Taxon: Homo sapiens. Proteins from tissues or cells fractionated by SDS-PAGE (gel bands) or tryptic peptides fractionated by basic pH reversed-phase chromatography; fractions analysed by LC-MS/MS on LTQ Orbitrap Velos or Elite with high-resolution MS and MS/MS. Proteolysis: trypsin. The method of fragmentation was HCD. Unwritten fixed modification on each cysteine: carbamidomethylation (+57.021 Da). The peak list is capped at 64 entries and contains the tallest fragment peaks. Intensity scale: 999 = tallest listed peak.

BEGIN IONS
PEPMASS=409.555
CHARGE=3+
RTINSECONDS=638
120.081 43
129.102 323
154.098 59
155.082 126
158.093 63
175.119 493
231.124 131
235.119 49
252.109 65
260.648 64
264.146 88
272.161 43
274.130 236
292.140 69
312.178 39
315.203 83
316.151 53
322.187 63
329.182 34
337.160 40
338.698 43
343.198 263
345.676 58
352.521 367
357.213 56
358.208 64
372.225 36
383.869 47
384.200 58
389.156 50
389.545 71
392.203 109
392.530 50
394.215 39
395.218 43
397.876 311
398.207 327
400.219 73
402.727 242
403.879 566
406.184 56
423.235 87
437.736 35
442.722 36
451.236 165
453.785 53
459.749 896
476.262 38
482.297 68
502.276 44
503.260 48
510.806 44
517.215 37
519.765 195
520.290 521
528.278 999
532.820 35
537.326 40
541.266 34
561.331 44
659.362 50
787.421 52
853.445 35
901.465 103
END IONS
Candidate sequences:
* (carb)-KHNQRPTFR (99%)
Elemental formula: C52H83N21O14
Share of listed intensity explained: 62%
Bond coverage: 8 of 8
Taxon: Homo sapiens
Observed mass: 1225.643 Da
Order taken from the database: none
Ions assigned: 120.081 (F immonium), 158.093 (y(1)-NH3), 175.119 (y(1)), 252.109 (int(HN)), 260.648 (y(4)^2+), 292.140 (b(2)-NH3), 322.187 (y(2)), 338.698 (y(5)^2+), 345.676 (b(5)-NH3^2+), 352.521 (y(8)^3+), 394.215 (y(6)-NH3^2+), 395.218 (a(3)), 402.727 (y(6)^2+), 403.879 (prec-NH3^3+), 406.184 (b(3)-NH3), 423.235 (y(3)), 451.236 (y(7)-NH3^2+), 459.749 (y(7)^2+), 502.276 (y(4)-H2O), 503.260 (y(4)-NH3), 519.765 (y(8)-NH3^2+), 520.290 (y(4)), 528.278 (y(8)^2+), 659.362 (y(5)-NH3), 787.421 (y(6)-NH3), 901.465 (y(7)-NH3)